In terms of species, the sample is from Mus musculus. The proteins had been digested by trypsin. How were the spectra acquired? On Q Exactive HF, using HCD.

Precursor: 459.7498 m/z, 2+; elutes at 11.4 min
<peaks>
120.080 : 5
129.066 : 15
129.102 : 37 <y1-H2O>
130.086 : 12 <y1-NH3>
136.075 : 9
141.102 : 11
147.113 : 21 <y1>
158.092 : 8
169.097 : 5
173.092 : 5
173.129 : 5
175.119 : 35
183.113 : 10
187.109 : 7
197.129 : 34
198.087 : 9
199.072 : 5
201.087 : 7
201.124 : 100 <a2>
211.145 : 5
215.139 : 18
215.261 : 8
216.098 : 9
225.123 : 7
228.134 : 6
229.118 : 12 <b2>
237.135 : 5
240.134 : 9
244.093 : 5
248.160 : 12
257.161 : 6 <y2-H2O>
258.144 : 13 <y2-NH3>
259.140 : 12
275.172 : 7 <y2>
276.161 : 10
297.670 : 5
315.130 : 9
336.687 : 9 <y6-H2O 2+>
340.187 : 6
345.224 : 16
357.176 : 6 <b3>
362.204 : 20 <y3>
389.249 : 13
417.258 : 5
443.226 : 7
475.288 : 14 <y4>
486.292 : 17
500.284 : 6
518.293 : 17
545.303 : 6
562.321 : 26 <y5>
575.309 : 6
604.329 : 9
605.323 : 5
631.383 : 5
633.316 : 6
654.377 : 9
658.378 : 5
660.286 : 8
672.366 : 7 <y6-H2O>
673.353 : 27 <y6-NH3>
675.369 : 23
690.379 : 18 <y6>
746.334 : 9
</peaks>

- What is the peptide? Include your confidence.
  #1 DLQSISQK 0.99